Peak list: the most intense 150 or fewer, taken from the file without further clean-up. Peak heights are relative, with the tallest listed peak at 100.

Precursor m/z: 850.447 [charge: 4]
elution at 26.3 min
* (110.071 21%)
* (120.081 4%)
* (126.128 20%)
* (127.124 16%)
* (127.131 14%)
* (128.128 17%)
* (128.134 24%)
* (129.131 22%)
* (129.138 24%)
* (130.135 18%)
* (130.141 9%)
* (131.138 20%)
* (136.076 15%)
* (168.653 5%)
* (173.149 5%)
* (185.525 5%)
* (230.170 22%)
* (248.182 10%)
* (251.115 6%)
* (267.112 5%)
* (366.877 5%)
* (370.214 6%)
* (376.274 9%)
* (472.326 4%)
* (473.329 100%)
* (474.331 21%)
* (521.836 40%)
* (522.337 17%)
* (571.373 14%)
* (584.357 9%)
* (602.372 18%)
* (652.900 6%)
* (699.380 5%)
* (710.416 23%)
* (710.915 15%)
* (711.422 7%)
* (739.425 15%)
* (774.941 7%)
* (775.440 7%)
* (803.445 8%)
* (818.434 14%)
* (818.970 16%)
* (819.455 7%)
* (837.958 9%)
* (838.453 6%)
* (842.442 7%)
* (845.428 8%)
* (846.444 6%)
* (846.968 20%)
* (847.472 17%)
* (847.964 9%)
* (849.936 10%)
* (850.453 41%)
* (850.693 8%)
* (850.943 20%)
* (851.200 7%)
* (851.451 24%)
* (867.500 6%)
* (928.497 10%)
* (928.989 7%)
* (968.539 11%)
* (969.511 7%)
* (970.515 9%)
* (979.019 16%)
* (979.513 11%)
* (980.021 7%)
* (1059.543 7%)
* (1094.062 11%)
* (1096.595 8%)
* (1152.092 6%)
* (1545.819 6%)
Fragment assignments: y2 (473.329), b5^2+ (521.836), reporter ion (128.134), reporter ion (129.138), b8^2+ (710.416), reporter ion (129.131), tag ion (230.170), imm. H (110.071), y2 13C (474.331), reporter ion (126.128), reporter ion (131.138), b11^2+ (846.968), reporter ion (130.135), y3 (602.372), b11^2+ 13C (847.472), reporter ion (128.128), b5^2+ 13C (522.337), reporter ion (127.124), b13^2+ (979.019), y4 (739.425), imm. Y (136.076), b8^2+ 13C (710.915), reporter ion (127.131), b6^2+ (571.373), y6 (968.539), b13^2+ 13C (979.513), b12^2+ (928.497), y1 (376.274), reporter ion (130.141), b11-18^2+ (837.958), y3-18 (584.357), b13-17^2+ (970.515), b10^2+ (803.445), y7 (1096.595), b8^2+ 13C2 (711.422), b9^2+ 13C (775.440), b13^2+ 13C2 (980.021), b9^2+ (774.941), b16^2+ (1152.092), y5 (867.500), y4^2+ (370.214), b7^2+ (652.900), b11-18^2+ 13C (838.453)
Call: (tmt)-IQK(tmt)VDVYDEGSYTC(cam)SVQTQHEPK(tmt)
Chance of being right: 99%
Formula: C140[13C]12H239N34[15N]3O48S; Calculated monoisotopic mass: 3397.7433 Da; Share of listed intensity explained: 72%; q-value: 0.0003; Species: Homo sapiens

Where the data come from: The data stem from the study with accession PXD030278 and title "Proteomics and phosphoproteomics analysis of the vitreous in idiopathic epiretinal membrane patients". Organism: Homo sapiens. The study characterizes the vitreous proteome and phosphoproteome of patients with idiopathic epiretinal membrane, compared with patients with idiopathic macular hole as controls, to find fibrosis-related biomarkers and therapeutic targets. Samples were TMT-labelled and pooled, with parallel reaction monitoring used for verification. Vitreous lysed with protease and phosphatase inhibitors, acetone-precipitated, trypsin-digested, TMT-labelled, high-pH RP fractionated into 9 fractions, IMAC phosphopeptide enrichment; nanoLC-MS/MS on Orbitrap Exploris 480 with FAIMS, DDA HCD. Protease for the digest: trypsin. Run on Orbitrap Exploris 480, fragmented with HCD.